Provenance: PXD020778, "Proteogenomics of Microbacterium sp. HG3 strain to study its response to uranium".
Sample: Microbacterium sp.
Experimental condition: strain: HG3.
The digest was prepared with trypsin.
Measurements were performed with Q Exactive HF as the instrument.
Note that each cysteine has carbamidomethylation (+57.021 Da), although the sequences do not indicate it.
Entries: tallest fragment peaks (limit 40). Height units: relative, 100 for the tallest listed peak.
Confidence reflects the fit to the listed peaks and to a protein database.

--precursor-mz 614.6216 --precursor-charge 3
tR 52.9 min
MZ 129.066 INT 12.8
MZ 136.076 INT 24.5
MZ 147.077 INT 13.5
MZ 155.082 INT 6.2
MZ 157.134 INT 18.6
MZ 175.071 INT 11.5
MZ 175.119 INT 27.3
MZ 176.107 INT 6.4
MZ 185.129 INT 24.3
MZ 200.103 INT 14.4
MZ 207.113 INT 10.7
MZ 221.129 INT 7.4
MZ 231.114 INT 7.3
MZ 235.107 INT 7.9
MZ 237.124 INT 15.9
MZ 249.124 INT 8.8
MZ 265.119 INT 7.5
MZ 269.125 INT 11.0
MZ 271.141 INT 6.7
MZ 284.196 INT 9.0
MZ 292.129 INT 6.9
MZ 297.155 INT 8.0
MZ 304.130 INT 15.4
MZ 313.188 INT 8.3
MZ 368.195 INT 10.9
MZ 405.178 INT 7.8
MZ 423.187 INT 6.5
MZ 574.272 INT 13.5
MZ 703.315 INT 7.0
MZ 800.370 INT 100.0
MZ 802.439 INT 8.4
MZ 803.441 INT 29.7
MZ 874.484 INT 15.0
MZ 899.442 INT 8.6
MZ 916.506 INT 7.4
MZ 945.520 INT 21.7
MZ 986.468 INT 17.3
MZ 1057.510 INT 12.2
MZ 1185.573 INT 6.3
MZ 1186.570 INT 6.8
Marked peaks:
y1: 175.119
y4: 574.272
y5: 703.315
y6: 800.370
y7: 899.442
y8: 986.468
y9: 1057.510
y11: 1185.573
b2: 175.071
b4: 423.187
b3-H2O: 304.130
b4-H2O: 405.178
a2: 147.077
int. AG: 129.066
int. AGA: 200.103
int. SF-CO: 207.113
int. FT-CO: 221.129
int. FT-H2O: 231.114
int. SF: 235.107
int. TY-CO: 237.124
int. FT: 249.124
int. TY: 265.119
int. AGAA: 271.141
int. YAG: 292.129
Y immonium: 136.076
y11 M+1: 1186.570
ID: SSFTYAGAASVPEFHDR
Match confidence: near certain
Molecular formula: C82H116N22O27
Monoisotopic mass: 1840.8380 Da
Mass error: +2.7 ppm
Share of listed intensity explained: 68%
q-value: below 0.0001
Neutral mass: 1840.843 Da
Order not fixed by the main ion series: F3-T4, Y5-A6, G7-A8, F14-D16